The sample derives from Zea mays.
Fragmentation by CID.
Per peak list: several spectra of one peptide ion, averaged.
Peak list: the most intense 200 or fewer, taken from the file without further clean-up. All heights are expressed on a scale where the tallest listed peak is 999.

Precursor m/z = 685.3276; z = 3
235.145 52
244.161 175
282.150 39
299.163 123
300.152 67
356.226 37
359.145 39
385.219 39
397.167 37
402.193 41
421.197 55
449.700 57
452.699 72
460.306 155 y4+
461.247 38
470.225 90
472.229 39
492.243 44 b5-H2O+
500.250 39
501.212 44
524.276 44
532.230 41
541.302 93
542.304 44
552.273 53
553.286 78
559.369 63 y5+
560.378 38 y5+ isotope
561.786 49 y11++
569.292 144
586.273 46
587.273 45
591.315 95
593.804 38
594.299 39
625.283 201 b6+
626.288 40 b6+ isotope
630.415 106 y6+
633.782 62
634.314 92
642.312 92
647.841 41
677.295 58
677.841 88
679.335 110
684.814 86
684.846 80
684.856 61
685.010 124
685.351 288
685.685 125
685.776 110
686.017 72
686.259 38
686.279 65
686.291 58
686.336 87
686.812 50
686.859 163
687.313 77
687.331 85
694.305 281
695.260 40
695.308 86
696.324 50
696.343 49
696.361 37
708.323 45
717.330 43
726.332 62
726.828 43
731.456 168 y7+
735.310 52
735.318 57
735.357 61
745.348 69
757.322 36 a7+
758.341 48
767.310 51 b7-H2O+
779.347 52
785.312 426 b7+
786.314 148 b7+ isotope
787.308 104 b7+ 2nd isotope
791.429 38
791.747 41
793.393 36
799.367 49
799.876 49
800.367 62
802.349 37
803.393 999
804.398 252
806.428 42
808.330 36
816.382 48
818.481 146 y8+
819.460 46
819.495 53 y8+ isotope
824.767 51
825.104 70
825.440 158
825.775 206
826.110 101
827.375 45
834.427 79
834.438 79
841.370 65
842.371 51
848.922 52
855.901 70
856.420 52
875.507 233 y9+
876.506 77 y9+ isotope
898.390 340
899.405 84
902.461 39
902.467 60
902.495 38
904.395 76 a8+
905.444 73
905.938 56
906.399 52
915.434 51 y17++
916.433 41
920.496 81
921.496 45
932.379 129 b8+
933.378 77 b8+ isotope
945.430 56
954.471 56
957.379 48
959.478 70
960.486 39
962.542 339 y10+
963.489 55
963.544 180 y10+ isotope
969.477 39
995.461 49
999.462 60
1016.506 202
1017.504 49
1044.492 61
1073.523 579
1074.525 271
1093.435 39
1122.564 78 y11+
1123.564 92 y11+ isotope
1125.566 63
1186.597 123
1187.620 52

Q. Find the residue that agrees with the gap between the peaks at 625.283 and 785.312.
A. That is a gap of 160.029, so it matches cysteine (C) with carbamidomethylation (residue mass 160.031).

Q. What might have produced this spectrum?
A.
1) SHATLDC[+57.0215]FC[+57.0215]SGSTAVTVLK: 99%

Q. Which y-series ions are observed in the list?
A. y4, y5, y6, y7, y8, y9, y10, y11 and y17.

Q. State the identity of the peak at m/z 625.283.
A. m/z 625.283, ion b6+, the first 6 residues (SHATLD), charge 1+.

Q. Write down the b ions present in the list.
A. b6, b7 and b8.